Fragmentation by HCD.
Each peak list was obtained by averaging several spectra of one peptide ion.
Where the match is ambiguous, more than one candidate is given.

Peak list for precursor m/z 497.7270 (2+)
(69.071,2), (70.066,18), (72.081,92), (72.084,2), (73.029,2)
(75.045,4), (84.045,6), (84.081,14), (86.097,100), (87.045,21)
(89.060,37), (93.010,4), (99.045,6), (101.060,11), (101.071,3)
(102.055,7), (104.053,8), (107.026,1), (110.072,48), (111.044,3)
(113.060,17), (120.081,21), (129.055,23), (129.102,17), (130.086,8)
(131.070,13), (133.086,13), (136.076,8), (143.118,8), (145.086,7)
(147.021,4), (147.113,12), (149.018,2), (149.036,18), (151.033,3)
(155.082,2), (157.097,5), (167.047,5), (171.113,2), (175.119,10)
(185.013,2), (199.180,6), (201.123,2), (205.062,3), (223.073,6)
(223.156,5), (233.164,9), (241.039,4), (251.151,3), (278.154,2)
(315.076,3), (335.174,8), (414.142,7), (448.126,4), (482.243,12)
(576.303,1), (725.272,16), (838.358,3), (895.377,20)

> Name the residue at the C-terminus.
K, that is, lysine.

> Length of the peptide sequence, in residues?
Length: 8 residues.

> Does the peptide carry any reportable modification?
Yes, as follows: phosphorylation on Y4.

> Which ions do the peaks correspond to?
72.081: imm V, 84.081: imm K-NH3, 86.097: imm L/I, 104.053: imm M, 120.081: imm F, 129.102: a2, 130.086: y1-NH3, 136.076: imm Y, 143.118: int. GI-CO, 147.113: y1, 157.097: b2, 171.113: int. GI, 278.154: y2, 335.174: y3, 414.142: int. GIY[Phospho], 448.126: int. Y[Phospho]FG, 482.243: y4, 725.272: y5, 838.358: y6, 895.377: y7

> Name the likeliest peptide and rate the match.
  VGIY[Phospho]FGMK | 99%

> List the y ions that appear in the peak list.
y1, y2, y3, y4, y5, y6 and y7.

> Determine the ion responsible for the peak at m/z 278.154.
The peak at m/z 278.154 is assigned to y2, which represents the last 2 residues (MK), charge 1+.

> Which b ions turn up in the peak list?
b2.

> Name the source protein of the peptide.
Tryptophan synthase beta chain (trpB, P0A879), residues 276 to 283.